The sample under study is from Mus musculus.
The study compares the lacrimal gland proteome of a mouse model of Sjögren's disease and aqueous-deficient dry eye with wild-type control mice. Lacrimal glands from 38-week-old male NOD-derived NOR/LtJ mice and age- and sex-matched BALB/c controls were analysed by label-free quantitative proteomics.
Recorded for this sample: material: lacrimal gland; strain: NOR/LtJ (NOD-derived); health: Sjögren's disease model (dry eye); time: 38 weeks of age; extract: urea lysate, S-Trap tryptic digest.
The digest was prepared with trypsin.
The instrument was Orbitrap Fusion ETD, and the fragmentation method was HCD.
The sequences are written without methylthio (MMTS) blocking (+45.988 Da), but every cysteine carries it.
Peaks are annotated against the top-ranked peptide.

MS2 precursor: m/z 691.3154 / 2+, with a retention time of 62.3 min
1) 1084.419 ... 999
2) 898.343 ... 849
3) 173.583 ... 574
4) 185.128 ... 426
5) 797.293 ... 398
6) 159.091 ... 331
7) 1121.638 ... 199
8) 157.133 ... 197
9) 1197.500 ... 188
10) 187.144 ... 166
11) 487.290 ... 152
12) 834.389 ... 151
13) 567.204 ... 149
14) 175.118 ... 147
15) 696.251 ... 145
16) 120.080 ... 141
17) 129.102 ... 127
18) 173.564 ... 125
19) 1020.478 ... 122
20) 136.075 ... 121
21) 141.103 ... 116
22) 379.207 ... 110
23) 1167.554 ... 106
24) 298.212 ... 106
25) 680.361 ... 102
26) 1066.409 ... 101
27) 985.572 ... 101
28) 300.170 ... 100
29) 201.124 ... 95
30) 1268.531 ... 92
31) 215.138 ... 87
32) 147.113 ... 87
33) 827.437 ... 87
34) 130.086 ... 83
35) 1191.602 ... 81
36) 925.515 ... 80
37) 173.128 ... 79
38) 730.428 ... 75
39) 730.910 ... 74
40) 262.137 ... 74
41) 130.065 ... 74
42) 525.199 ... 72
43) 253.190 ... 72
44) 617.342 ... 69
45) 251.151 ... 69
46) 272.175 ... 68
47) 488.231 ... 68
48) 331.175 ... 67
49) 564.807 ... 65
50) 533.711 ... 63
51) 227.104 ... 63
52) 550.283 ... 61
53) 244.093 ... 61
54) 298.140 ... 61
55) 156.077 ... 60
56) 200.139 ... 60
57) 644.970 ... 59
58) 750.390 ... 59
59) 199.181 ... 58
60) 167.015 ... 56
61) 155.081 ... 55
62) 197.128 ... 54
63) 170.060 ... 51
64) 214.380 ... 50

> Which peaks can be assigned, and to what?
175.118: y1 +R
567.204: y4 +CEN
696.251: y5 +E
797.293: y6 +T
898.343: y7 +T
1084.419: y8 +W
1197.500: y9 +I
1268.531: y10 +A
185.128: b2 +IA
298.212: b3 +I
1066.409: y8-H2O
533.711: y8-H2O(2+)
157.133: a2
244.093: EN internal
272.175: IW-CO internal
300.170: IW internal
159.091: W immonium

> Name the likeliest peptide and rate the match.
IAIWTTECENR, very strong

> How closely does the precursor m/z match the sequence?
Error -0.3 ppm vs. calculated m/z 691.3156.

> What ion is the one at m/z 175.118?
The ion at m/z 175.118 is y1, corresponding to the last residue (R), charge 1+.

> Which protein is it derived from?
Eukaryotic translation initiation factor 4E (Eif4e, P63073), residues 163 to 173.

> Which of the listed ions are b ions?
b2 and b3.